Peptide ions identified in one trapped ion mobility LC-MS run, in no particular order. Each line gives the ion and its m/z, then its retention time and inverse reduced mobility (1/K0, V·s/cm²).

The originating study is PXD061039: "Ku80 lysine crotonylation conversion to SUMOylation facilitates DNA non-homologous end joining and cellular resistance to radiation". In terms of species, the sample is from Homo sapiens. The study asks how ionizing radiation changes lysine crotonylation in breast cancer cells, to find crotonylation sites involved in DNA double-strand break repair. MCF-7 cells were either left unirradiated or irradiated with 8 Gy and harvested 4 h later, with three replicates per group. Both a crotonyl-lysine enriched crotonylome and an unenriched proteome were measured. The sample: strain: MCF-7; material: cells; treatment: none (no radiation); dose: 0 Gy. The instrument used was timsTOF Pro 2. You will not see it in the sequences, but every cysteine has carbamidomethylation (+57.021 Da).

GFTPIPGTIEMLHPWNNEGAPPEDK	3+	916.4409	67.3	0.987
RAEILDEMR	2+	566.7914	16.3	0.912
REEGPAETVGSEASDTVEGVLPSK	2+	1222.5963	43.3	1.281
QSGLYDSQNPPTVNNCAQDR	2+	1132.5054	19.9	1.216
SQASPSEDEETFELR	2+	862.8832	28.1	1.053
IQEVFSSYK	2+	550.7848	22.3	0.880
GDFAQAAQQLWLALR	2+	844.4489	83.0	1.079
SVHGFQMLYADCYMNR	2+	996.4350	45.1	1.171
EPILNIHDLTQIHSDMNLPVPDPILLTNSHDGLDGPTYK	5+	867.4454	79.5	1.126
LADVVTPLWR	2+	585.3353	52.8	0.894
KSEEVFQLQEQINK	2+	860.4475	27.8	1.097
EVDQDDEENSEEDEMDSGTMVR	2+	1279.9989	26.6	1.258
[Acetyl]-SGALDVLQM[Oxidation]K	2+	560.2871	48.4	0.915
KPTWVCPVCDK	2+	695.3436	14.4	0.998
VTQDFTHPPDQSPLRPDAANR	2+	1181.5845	23.2	1.256
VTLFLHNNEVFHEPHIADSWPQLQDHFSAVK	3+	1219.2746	62.1	1.159
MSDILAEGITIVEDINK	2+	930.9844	84.5	1.125
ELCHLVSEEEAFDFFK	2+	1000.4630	67.8	1.209
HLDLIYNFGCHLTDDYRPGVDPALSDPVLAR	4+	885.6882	71.0	1.016
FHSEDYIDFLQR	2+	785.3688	47.7	1.050
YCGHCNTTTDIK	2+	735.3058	3.6	1.002
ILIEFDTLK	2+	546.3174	55.6	0.885
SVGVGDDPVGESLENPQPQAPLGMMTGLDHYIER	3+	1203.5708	76.6	1.126
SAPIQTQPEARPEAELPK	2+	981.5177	22.2	1.186
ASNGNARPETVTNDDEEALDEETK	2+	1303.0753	18.0	1.258
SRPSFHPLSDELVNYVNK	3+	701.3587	41.7	0.892
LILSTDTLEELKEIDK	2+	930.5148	62.8	1.224
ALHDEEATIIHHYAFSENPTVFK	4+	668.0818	45.5	0.886
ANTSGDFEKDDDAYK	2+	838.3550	8.1	1.059
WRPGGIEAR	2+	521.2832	9.2	0.861
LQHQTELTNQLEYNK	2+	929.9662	17.4	1.136
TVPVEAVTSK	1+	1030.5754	12.4	1.166
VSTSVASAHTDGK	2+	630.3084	2.6	0.949
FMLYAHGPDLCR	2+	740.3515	35.1	1.063
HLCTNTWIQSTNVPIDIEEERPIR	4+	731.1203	53.4	0.999
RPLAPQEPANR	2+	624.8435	5.7	0.929
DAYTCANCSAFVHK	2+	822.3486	15.6	1.092
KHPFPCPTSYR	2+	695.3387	7.8	0.969
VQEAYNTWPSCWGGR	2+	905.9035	41.9	1.088
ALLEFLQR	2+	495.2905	52.5	0.844
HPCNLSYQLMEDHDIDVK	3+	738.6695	34.6	0.983
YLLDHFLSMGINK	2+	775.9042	65.9	1.065
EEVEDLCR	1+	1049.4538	10.6	1.170
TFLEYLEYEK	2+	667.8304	56.3	0.990
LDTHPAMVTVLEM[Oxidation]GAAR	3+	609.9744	40.8	0.840
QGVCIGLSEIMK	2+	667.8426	52.3	0.958
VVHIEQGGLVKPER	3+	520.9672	11.9	0.856
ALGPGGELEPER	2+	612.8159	19.9	0.938
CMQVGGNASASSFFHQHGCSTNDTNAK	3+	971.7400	21.6	1.104
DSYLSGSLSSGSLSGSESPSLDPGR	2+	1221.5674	51.1	1.262
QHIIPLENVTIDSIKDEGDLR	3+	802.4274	53.8	1.026
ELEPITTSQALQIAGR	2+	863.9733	50.4	1.106
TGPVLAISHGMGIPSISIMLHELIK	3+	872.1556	82.4	1.145
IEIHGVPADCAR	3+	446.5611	15.1	0.781